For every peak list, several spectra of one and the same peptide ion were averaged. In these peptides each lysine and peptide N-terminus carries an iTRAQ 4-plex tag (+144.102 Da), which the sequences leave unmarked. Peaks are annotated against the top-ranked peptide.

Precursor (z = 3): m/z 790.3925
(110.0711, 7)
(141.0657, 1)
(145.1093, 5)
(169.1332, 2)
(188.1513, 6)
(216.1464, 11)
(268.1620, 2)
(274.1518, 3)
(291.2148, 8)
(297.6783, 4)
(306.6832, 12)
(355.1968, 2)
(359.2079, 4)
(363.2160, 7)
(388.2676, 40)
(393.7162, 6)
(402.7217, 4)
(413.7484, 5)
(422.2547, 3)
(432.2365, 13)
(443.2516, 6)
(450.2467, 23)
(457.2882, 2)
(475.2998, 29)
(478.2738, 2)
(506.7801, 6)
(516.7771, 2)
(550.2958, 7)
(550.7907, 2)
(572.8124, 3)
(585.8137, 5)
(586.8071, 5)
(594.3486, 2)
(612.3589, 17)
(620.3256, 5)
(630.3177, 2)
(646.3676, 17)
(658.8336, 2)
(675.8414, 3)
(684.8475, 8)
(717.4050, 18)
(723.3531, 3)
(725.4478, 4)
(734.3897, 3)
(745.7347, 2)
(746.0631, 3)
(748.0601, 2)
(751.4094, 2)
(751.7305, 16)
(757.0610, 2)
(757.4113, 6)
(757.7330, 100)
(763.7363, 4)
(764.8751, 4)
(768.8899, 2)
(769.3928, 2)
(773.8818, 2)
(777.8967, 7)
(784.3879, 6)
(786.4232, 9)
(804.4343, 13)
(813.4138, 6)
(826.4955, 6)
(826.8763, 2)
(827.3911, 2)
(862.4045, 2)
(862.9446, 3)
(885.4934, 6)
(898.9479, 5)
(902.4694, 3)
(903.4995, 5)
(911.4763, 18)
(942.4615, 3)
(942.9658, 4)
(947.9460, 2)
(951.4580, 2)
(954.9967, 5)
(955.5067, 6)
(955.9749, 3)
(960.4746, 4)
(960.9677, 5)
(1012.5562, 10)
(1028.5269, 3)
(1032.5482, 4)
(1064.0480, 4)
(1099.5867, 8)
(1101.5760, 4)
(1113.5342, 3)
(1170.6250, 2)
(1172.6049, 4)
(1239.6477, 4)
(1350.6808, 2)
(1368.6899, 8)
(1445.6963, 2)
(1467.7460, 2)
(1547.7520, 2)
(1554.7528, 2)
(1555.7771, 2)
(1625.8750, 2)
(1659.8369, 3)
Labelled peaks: y1 +K (291.2148), y2 +P (388.2676), y3 +S (475.2998), y4 +H (612.3589), y4++ (306.6832), y5 +L (725.4478), y6 +T (826.4955), y6++ (413.7484), y7++ +E (478.2738), y8 +G (1012.5562), y8++ (506.7801), y9 +S (1099.5867), y9++ (550.2958), y10 +A (1170.6250), y10++ (585.8137), y15++ (862.4045), b1 +A (216.1464), b2 +F (363.2160), b3 +S (450.2467), b5 +PV (646.3676), b6 +A (717.4050), b7 +S (804.4343), b8 +V (903.4995), b9 +E (1032.5482), b17++ (947.9460), y3-H2O (457.2882), y4-H2O (594.3486), y4-H2O++ (297.6783), y11-H3PO4 (1239.6477), y11-H3PO4++ (620.3256), y12-H3PO4 (1368.6899), y12-H3PO4++ (684.8475), y13-H3PO4 (1467.7460), y14-H3PO4++ (777.8967), y15-H3PO4++ (813.4138), y16-H3PO4++ (862.9446), y17-H3PO4++ (911.4763), y17-H2O++ (951.4580), y18-H3PO4++ (954.9967), y19-H3PO4++ (1028.5269), b3-H2O (432.2365), b7-H2O (786.4232), b8-H2O (885.4934), b10-H3PO4 (1101.5760), b11-H3PO4 (1172.6049), b14-H3PO4 (1445.6963), b16-H3PO4 (1659.8369), b17-H3PO4++ (898.9479), b18-H3PO4++ (942.4615), a1 (188.1513), a3 (422.2547), parent-H3PO4+++ (757.7330), parent-H2O+++ (784.3879), int PVA (268.1620), int SPVA (355.1968), imm H (110.0711), intact tag (145.1093), y9++ isotope (550.7907), b18-H3PO4++ isotope (942.9658), y18-H3PO4++ isotope (955.5067)
Interpretation: AFSPVASVES[+79.9663]ASGETLHSPK, probability 99%
Modifications: phosphorylation on S10 | Elemental formula: C95[13C]6H162N25[15N]2O36P | Explained intensity: 81% | Protein: Alpha-2-HS-glycoprotein (Ahsg, P29699) | Taxon: Mus musculus

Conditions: Species: Mus musculus. Peptides were fragmented with HCD.